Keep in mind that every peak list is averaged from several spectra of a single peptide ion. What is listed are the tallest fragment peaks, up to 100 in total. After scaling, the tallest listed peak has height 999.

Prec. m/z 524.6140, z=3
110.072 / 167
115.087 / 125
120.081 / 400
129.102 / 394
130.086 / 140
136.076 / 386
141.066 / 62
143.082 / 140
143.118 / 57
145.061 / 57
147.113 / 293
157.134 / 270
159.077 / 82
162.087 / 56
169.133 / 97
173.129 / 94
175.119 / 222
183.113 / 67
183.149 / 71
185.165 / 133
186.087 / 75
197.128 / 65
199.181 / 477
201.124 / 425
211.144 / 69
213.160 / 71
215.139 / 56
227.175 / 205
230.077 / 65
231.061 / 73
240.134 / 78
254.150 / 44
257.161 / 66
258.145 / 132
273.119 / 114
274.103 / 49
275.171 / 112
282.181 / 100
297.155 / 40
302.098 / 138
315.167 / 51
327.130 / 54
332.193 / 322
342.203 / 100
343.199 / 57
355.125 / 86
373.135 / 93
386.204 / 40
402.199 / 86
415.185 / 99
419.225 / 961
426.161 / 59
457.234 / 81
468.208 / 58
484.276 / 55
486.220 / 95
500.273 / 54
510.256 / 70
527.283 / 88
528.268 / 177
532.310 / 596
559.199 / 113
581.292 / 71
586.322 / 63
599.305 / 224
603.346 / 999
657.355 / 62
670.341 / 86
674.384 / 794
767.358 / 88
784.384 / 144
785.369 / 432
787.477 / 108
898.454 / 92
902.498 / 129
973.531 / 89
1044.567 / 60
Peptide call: LLDN[+0.9840]AAADLAAISGQK
How sure: confident
Not ruled out: none found
Elemental formula: C67H114N18O25; Explained intensity: 72%; Cleavages seen: 14 of 15
Labelled peaks: 115.087: int(AA-CO) | 129.102: y(1)-H2O | 130.086: y(1)-NH3 | 143.082: int(AA) | 145.061: int(SG) | 147.113: y(1) | 173.129: int(IS-CO) | 183.113: int(IS-H2O) | 186.087: int(GQ) | 199.181: a(2) | 201.124: int(IS) | 227.175: b(2) | 231.061: int(DN[+0.9840]) | 257.161: y(2)-H2O | 258.145: y(2)-NH3 | 273.119: int(SGQ) | 275.171: y(2) | 302.098: int(DN[+0.9840]A) | 315.167: y(3)-NH3 | 332.193: y(3) | 342.203: b(3) | 343.199: int(AAIS) | 373.135: int(DN[+0.9840]AA) | 386.204: int(ISGQ) | 402.199: y(4)-NH3 | 415.185: int(LDN[+0.9840]A) | 419.225: y(4) | 457.234: b(4) | 500.273: a(5) | 510.256: b(5)-H2O | 528.268: b(5) | 532.310: y(5) | 581.292: b(6)-H2O | 586.322: y(6)-NH3 | 599.305: b(6) | 603.346: y(6) | 657.355: y(7)-NH3 | 670.341: b(7) | 674.384: y(7) | 767.358: b(8)-H2O | 785.369: b(8) | 898.454: b(9) | 902.498: y(9) | 973.531: y(10) | 1044.567: y(11)

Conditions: The sample derives from Escherichia coli. Method used for fragmentation: HCD.